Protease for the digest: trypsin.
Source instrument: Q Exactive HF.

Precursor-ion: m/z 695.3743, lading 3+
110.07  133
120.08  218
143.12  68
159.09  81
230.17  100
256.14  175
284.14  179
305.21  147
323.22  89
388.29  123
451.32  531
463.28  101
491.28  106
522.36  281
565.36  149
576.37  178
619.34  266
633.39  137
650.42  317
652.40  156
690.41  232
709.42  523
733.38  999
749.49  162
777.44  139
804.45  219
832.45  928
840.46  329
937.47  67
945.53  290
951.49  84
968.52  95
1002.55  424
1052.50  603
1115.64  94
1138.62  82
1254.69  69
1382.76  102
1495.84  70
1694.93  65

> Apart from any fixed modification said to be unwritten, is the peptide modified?
Yes, it carries a TMTpro tag on the N-terminus, carbamidomethylation on C6 and a TMTpro tag on K13.

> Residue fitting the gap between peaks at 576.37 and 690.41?
Observed difference: 114.04. Matching residue: asparagine (N). Residue mass: 114.04.

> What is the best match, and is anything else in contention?
(+304.21)-SALNSC(+57.02)DPWVQAK(+304.21)
Certainty: firm, 99%

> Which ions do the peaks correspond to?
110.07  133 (unknown)
120.08  218 (unknown)
143.12  68 (unknown)
159.09  81 (immonium W)
230.17  100 (unknown)
256.14  175 (unknown)
284.14  179 (unknown)
305.21  147 (cleaved tag)
323.22  89 (unknown)
388.29  123 (unknown)
451.32  531 (y1)
463.28  101 (b2)
491.28  106 (unknown)
522.36  281 (y2)
565.36  149 (unknown)
576.37  178 (b3)
619.34  266 (unknown)
633.39  137 (y3-NH3)
650.42  317 (y3)
652.40  156 (unknown)
690.41  232 (b4)
709.42  523 (unknown)
733.38  999 (unknown)
749.49  162 (y4)
777.44  139 (b5)
804.45  219 (unknown)
832.45  928 (unknown)
840.46  329 (unknown)
937.47  67 (b6)
945.53  290 (unknown)
951.49  84 (unknown)
968.52  95 (unknown)
1002.55  424 (unknown)
1052.50  603 (b7)
1115.64  94 (unknown)
1138.62  82 (unknown)
1254.69  69 (unknown)
1382.76  102 (unknown)
1495.84  70 (unknown)
1694.93  65 (unknown)

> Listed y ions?
y1, y2, y3 and y4.